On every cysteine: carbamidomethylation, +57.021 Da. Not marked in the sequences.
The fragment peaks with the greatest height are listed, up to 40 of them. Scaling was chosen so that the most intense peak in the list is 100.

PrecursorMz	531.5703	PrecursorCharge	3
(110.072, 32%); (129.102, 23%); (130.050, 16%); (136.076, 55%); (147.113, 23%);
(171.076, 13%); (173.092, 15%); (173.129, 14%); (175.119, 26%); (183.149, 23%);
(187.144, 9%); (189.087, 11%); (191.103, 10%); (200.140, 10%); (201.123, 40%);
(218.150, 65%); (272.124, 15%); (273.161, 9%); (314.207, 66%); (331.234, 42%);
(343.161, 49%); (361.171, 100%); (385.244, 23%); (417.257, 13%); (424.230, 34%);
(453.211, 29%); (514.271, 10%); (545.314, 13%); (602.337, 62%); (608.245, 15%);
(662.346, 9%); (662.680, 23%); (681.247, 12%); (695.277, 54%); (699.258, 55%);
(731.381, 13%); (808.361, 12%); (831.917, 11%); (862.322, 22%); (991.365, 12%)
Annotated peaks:
175.119,y1+
417.257,y2+
602.337,y4+
731.381,y5+
130.050,b1+
699.258,b6+
862.322,b7+
991.365,b8+
514.271,y3-NH3+
681.247,b6-H2O+
110.072,H immonium
136.076,Y immonium
Possible peptides:
1. [+42.0106]-SDTHTDYEANK[+114.0429]R (confident, 99%)
Modifications: acetylation on the N-terminus and a diglycine remnant of ubiquitin on K11; Formula: C64H97N21O27; Calculated mass: 1591.6863 Da; Share of listed intensity explained: 30%; Bonds covered: 6 of 11; Observed mass: 1591.689 Da

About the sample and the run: The sample analysed here came from Phaffia rhodozyma. Sample conditions: strain: CBS 6938; genotype: wild type; material: cells; time: 12 h culture; extract: K-ε-GG ubiquitin remnant peptide enrichment. Digestion enzyme: trypsin. Acquisition: HCD on Q Exactive HF-X.